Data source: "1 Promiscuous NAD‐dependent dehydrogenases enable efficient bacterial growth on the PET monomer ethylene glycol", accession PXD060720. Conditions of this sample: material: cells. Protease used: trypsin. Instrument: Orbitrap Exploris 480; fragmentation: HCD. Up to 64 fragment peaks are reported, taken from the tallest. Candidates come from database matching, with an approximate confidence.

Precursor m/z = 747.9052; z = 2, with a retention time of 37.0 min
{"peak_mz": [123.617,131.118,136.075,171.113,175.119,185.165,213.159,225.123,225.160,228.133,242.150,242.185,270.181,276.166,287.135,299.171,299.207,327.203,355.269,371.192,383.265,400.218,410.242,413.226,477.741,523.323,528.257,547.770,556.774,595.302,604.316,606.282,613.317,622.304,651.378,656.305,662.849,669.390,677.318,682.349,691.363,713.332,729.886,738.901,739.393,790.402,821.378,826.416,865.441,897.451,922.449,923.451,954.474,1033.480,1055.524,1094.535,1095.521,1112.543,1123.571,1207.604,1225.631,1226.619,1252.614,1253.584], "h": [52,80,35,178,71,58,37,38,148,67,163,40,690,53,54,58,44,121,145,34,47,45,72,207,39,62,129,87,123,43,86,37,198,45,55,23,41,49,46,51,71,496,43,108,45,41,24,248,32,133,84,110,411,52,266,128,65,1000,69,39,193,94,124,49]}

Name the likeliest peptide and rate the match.
IGVIGTGAIGQDHTR - very strong

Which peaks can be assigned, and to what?
1112.543 -> y(11) | 270.181 -> b(3) | 713.332 -> y(6) | 954.474 -> y(9) | 1055.524 -> y(10) | 826.416 -> y(7) | 413.226 -> y(3) | 613.317 -> y(12)++ | 1225.631 -> y(12) | 171.113 -> b(2) | 242.150 -> internal GAI | 355.269 -> a(4) | 897.451 -> y(8) | 528.257 -> y(4) | 1094.535 -> y(11)-H2O | 556.774 -> y(11)++ | 327.203 -> internal GVIG | 738.901 -> p-H2O++ | 547.770 -> y(11)-H2O++ | 604.316 -> y(12)-H2O++ | 175.119 -> y(1) | 691.363 -> y(14)++ | 1095.521 -> y(11)-NH3 | 523.323 -> b(6)-H2O | 185.165 -> internal VI-CO | 651.378 -> b(8)-H2O | 287.135 -> internal GTGA | 276.166 -> y(2) | 669.390 -> b(8) | 383.265 -> b(4) | 739.393 -> p-NH3++ | 662.849 -> y(13)++ | 242.185 -> a(3) | 477.741 -> y(9)++ | 213.159 -> internal VI | 656.305 -> y(5)
Probable co-eluting peptide: INAYNELASQSER, 2+, precursor 747.86. Ions: 228.133 -> b(2) | 299.171 -> b(3) | 606.282 -> y(5) | 677.318 -> y(6) | 790.402 -> y(7)